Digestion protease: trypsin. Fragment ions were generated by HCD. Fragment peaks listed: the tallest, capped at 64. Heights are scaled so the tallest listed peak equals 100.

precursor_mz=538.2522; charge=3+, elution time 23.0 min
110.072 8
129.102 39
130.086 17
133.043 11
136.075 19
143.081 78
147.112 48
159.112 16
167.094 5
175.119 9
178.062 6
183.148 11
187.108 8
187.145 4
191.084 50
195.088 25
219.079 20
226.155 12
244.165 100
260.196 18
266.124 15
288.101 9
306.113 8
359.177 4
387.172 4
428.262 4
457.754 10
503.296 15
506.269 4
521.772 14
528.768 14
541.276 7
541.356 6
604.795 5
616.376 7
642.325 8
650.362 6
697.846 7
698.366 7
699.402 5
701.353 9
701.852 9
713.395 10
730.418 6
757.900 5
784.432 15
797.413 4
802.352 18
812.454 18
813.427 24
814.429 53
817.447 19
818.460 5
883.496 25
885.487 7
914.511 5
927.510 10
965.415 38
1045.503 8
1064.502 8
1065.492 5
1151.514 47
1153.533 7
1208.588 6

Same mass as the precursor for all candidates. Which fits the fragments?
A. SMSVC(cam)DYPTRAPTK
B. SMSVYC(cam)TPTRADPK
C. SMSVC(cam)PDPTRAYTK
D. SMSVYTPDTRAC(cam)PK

Chosen: B (SMSVYC(cam)TPTRADPK). Matched ions (b and y): 6 for A, 10 for B, 6 for C and 8 for D.

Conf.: 99%
Explained peaks: 147.112: y1 | 244.165: y2 | 784.432: y7 | 885.487: y8 | 1045.503: y9 | 1208.588: y10 | 604.795: y10++ | 697.846: y12++ | 219.079: b2 | 306.113: b3 | 129.102: y1-H2O | 130.086: y1-NH3 | 226.155: y2-H2O | 288.101: b3-H2O | 387.172: b4-H2O | 191.084: a2 | 541.276: int(PTRAD) | 133.043: immonium C(cam) | 136.075: immonium Y